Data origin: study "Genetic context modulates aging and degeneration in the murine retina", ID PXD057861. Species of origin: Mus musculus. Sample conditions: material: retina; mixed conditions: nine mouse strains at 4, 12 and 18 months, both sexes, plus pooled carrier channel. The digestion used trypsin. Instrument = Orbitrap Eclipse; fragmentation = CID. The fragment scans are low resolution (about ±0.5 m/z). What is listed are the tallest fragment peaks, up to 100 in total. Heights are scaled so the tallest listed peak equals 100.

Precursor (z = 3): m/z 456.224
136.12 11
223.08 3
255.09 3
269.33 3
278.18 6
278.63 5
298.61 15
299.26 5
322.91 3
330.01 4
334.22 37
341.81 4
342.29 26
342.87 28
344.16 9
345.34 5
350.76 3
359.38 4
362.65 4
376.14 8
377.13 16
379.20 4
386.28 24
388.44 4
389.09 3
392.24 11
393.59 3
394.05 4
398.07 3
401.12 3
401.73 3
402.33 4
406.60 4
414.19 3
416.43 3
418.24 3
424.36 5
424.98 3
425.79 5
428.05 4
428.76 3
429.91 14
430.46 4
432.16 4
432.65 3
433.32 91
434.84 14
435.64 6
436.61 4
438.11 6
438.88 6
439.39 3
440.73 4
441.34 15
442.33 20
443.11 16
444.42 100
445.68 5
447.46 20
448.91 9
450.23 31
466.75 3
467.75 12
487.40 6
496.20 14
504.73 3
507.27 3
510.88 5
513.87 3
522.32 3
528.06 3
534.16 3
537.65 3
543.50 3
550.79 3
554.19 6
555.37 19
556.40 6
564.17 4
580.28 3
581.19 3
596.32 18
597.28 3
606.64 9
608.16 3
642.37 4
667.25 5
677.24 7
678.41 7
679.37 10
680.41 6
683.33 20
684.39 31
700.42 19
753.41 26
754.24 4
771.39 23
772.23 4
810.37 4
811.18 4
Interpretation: (+304.21)-SYESYGNSR (near certain, 99%)
Modifications: a TMTpro tag on the N-terminus; Molecular formula: C52[13C]7H88N14[15N]2O21; Calculated mass: 1365.6485 Da; Share of listed intensity explained: 40%; Peptide ends: one end was not made by the enzyme; Residues the ladder does not order: N7-R9
Identified fragments: 136.12 is Y immonium, 298.61 is y(5)++, 342.29 is y(6)++, 376.14 is y(3)+, 386.28 is b(4)++, 392.24 is b(1)+, 433.32 is y(4)+, 450.23 is p-H2O+++, 467.75 is b(5)++, 496.20 is b(6)++, 555.37 is b(2)+, 556.40 is b(2)+ isotope, 596.32 is y(5)+, 597.28 is y(5)+ isotope, 683.33 is y(6)+, 684.39 is b(3)+, 753.41 is b(4)-H2O+, 754.24 is b(4)-H2O+ isotope, 771.39 is b(4)+, 772.23 is b(4)+ isotope